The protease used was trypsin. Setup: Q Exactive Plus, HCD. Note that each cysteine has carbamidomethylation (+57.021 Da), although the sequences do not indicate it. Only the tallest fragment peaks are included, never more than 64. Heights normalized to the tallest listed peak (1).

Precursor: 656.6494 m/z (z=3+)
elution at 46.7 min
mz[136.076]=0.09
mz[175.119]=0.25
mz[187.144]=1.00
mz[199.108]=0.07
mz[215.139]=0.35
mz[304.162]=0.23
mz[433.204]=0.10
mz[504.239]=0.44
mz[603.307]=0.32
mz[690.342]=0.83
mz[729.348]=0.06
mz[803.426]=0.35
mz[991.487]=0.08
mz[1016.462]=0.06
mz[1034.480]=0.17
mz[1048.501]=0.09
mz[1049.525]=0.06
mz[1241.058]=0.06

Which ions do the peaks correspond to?
mz,ion
136.076,immonium Y
175.119,y1
187.144,a2
199.108,internal-PT
215.139,b2
304.162,y2
433.204,y3
504.239,y4
603.307,y5
690.342,y6
803.426,y7
991.487,y9
1016.462,b11-H2O
1034.480,b11
1048.501,y10

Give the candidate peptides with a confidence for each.
1. TIYDPTAGTGGMLSVAEER [99%]

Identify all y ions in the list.
y1, y2, y3, y4, y5, y6, y7, y9 and y10.

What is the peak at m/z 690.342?
The signal at m/z 690.342 corresponds to y6, namely the last 6 residues (SVAEER), charge 1+.